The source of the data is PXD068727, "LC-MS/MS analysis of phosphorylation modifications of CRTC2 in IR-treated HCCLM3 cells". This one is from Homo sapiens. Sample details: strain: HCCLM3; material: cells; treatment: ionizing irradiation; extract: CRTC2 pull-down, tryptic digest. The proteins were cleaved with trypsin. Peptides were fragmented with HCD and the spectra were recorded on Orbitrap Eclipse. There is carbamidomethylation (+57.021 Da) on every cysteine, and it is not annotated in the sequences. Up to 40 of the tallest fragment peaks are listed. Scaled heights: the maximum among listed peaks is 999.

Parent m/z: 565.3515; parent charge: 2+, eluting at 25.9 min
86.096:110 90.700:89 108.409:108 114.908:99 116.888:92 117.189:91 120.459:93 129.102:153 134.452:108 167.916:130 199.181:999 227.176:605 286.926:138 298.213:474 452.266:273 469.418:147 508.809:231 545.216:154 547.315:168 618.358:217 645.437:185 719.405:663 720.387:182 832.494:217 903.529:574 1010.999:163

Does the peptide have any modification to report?
No, nothing to report.

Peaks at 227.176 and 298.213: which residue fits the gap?
gap=71.037; residue=alanine (A); residue mass=71.037

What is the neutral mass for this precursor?
Applying (m/z − 1.00728) × 2 yields 1128.688 Da.

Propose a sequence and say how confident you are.
LIALTASANKK
Reliability: almost certain
Not ruled out: n/a

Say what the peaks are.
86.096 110 imm L/I
90.700 89 n/a
108.409 108 n/a
114.908 99 n/a
116.888 92 n/a
117.189 91 n/a
120.459 93 n/a
129.102 153 y1-H2O
134.452 108 n/a
167.916 130 n/a
199.181 999 a2
227.176 605 b2
286.926 138 n/a
298.213 474 b3
452.266 273 y9++
469.418 147 n/a
508.809 231 y10++
545.216 154 n/a
547.315 168 y5
618.358 217 y6
645.437 185 n/a
719.405 663 y7
720.387 182 n/a
832.494 217 y8
903.529 574 y9
1010.999 163 n/a

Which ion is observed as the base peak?
m/z 199.181, ion a2, the first 2 residues (LI), charge 1+, minus CO.

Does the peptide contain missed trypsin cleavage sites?
It contains 1, located after K10.

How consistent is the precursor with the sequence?
The calculated m/z equals 565.3506; accordingly, the error equals +1.6 ppm.

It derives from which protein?
Kinetochore-associated protein 1 (KNTC1, P50748), residues 319 to 329.